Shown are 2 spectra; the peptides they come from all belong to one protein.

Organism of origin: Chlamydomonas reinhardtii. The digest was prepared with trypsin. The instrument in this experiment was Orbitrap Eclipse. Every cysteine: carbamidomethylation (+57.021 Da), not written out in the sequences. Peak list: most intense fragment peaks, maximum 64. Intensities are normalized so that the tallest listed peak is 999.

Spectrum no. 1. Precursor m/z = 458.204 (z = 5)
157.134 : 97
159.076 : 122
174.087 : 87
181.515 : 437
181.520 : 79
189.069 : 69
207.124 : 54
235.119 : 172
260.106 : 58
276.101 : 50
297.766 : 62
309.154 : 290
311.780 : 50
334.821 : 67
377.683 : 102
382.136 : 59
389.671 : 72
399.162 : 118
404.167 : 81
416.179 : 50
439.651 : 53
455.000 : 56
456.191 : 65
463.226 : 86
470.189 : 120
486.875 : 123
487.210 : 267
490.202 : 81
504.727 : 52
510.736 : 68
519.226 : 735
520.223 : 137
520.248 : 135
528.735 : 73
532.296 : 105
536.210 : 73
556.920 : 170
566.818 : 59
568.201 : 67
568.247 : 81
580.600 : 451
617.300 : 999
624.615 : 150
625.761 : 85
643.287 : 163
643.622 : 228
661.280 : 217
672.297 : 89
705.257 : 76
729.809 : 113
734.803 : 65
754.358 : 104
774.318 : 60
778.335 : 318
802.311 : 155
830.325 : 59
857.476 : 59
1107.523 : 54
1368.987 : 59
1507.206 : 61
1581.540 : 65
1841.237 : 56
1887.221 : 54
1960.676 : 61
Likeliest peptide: GTNSGMALPHADDEHHPGSNSR (very high)
What each peak is: y4 = 463.226 | y5 = 520.248 | y6 = 617.300 | y6^2 = 309.154 | y7 = 754.358 | y7^2 = 377.683 | y9^2 = 510.736 | y10^2 = 568.247 | y11^2 = 625.761 | y12^2 = 661.280 | y13^2 = 729.809 | y13^3 = 486.875 | y14^2 = 778.335 | y14^3 = 519.226 | y15^3 = 556.920 | y16^3 = 580.600 | y18^3 = 643.287 | y19^3 = 672.297 | b2 = 159.076 | b5-18 = 399.162 | GM internal = 189.069 | PH-28 internal = 207.124 | PH internal = 235.119 | GMA internal = 260.106 | SGM internal = 276.101 | DEH internal = 382.136 | EHH internal = 404.167 | PHADD internal = 536.210 | y18^3 isotope = 643.622

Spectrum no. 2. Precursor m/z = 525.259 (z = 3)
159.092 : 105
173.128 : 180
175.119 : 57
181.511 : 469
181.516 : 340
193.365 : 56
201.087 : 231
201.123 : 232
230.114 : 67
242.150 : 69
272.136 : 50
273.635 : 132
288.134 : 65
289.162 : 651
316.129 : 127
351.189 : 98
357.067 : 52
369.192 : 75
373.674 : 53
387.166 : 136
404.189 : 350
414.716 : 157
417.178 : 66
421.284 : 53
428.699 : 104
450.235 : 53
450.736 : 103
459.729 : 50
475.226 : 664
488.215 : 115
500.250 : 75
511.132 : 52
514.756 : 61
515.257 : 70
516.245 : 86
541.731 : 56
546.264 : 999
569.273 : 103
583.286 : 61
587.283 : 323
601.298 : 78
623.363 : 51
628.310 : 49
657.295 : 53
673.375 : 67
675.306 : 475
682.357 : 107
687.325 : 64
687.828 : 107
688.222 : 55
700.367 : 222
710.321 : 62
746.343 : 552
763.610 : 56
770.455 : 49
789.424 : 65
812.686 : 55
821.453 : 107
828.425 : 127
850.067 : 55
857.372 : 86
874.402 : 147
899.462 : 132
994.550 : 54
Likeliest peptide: VTWEALQAEAADNR (very high)
What each peak is: y1 = 175.119 | y2 = 289.162 | y3 = 404.189 | y4 = 475.226 | y5 = 546.264 | y5^2 = 273.635 | y6 = 675.306 | y7 = 746.343 | y7^2 = 373.674 | y8 = 874.402 | y12^2 = 687.325 | b2 = 201.123 | b4 = 516.245 | b5 = 587.283 | b6 = 700.367 | b7 = 828.425 | b8 = 899.462 | y2-17 = 272.136 | y3-17 = 387.166 | y6-18 = 657.295 | y8-17 = 857.372 | y8-18^2 = 428.699 | b3-18 = 369.192 | b5-18 = 569.273 | b6-18 = 682.357 | a2 = 173.128 | EA internal = 201.087 | LQ internal = 242.150 | TW internal = 288.134 | WE internal = 316.129 | TWE internal = 417.178 | TWEA internal = 488.215 | WEAL internal = 500.250 | imm. W = 159.092 | y12^2 isotope = 687.828

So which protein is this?
Uncharacterized protein (CHLRE_01g022750v5, A0A2K3E663).